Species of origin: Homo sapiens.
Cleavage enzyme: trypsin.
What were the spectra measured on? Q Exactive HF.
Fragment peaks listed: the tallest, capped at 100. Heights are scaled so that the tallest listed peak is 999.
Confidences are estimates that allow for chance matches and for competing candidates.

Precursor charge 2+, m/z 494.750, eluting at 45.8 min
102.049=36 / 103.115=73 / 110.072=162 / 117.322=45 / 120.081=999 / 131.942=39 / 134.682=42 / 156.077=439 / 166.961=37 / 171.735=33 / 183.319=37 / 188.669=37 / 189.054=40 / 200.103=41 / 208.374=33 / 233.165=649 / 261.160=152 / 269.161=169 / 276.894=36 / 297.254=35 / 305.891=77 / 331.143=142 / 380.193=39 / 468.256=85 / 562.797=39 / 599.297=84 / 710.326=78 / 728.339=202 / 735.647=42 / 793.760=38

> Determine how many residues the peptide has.
Peptide length = 8 residues.

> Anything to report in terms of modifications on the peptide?
Nope.

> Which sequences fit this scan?
1. FLEMAQLH	near certain

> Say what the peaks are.
156.077 = y(1) +H, 269.161 = y(2) +L, 468.256 = y(4) +AQ, 599.297 = y(5) +M, 728.339 = y(6) +E, 261.160 = b(2) +FL, 380.193 = y(3)-NH3, 710.326 = y(6)-H2O, 233.165 = a(2), 200.103 = internal AQ, 331.143 = internal MAQ, 110.072 = Imm-H, 120.081 = Imm-F

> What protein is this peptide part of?
Beta-Ala-His dipeptidase (CNDP1, Q96KN2), residues 500 to 507.

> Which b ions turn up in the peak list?
b2.

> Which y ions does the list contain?
y1, y2, y4, y5 and y6.

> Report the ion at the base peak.
m/z 120.081 corresponds to Imm-F, i.e. the immonium ion of phenylalanine.